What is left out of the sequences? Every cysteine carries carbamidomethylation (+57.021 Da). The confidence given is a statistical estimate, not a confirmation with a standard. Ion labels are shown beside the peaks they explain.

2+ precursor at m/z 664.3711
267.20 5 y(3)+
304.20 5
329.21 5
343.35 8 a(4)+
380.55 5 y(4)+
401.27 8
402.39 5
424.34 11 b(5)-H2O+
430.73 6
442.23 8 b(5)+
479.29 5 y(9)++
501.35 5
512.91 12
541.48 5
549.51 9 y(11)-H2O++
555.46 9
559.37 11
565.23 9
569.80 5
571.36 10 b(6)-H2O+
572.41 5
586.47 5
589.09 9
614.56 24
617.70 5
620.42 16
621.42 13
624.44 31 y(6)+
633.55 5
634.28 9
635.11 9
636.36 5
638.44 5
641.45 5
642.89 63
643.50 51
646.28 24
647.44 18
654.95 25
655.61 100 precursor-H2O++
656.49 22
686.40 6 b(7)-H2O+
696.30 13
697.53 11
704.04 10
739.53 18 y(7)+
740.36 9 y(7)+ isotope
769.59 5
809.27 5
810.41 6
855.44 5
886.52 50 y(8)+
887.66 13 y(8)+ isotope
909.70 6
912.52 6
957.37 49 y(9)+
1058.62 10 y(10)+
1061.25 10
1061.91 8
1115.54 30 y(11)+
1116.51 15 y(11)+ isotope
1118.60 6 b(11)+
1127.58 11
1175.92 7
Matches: {"VLGTAFDPFLGGK(+6)": "99%"}
PTMs: a heavy SILAC label on K13; Error: -0.2 ppm; Backbone bonds with an ion: 9 of 12; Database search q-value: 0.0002; Organism: Mus musculus; Observed mass: 1326.728 Da; Residues whose order the peaks leave open: V1-L2, P8-F9, G12-K13

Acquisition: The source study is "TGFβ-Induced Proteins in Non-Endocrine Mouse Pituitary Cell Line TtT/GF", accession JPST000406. The sample was taken from Mus musculus. Digestion: trypsin. Instrument of acquisition: LTQ Orbitrap. Fragment m/z values are accurate only to about 0.5.